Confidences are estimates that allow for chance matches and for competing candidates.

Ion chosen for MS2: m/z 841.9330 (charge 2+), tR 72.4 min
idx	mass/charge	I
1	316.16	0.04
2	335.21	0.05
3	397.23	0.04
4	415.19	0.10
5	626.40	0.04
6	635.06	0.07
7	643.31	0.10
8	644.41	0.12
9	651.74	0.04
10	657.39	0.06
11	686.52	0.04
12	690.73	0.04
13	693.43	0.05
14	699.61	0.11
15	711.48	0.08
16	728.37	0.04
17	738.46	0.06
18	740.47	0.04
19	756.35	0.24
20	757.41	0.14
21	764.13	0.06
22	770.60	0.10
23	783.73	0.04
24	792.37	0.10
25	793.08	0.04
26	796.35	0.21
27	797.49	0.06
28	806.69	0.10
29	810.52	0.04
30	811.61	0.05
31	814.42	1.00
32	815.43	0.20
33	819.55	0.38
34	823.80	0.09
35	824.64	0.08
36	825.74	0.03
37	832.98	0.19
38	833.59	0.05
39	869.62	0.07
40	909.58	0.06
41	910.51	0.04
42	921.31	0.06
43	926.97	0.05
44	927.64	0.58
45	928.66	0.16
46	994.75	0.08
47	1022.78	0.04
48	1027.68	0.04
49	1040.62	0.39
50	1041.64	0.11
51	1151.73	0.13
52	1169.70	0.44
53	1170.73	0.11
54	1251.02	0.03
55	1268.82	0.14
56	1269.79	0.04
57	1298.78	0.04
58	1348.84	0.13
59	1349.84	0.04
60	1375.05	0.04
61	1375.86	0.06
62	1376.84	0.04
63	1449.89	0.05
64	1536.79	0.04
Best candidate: VGEEVEIIGLH[Carbamidomethyl]DTSK 60% / VGEEVEIIGLHD[Carbamidomethyl]TSK 15% / something else 25%
Ions assigned (top candidate): 335.21 = y(3)+; 397.23 = b(4)-H2O+; 415.19 = b(4)+; 635.06 = y(11)++; 643.31 = b(6)+; 644.41 = y(5)+; 699.61 = y(12)++; 738.46 = b(7)-H2O+; 740.47 = y(6)-NH3+; 756.35 = b(7)+; 757.41 = y(6)+; 764.13 = y(13)++; 792.37 = y(14)++; 796.35 = y(7)-H2O+; 814.42 = y(7)+; 815.43 = y(7)+ isotope; 832.98 = p-H2O++; 869.62 = b(8)+; 927.64 = y(8)+; 928.66 = y(8)+ isotope; 1040.62 = y(9)+; 1041.64 = y(9)+ isotope; 1151.73 = y(10)-H2O+; 1169.70 = y(10)+; 1170.73 = y(10)+ isotope; 1268.82 = y(11)+; 1269.79 = y(11)+ isotope; 1348.84 = b(12)+; 1349.84 = b(12)+ isotope; 1449.89 = b(13)+; 1536.79 = b(14)+

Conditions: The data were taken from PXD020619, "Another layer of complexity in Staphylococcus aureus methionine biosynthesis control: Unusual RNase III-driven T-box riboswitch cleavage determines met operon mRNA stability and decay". The sample was sourced from Staphylococcus aureus subsp. aureus str. Newman. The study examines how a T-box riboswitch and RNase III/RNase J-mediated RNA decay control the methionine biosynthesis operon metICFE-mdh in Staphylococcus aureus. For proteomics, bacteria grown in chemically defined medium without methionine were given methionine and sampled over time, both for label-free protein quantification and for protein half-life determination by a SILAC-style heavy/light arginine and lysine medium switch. Sample details: strain: Newman; material: cells; medium: chemically defined medium without methionine; treatment: methionine addition after methionine deprivation; dose: 10 mM methionine; time: 240 min after methionine addition; method: Orbitrap Elite, label-free. The proteins were cleaved with trypsin. How were the ions fragmented? By CID. MS2 resolution: low (0.5 m/z tolerance).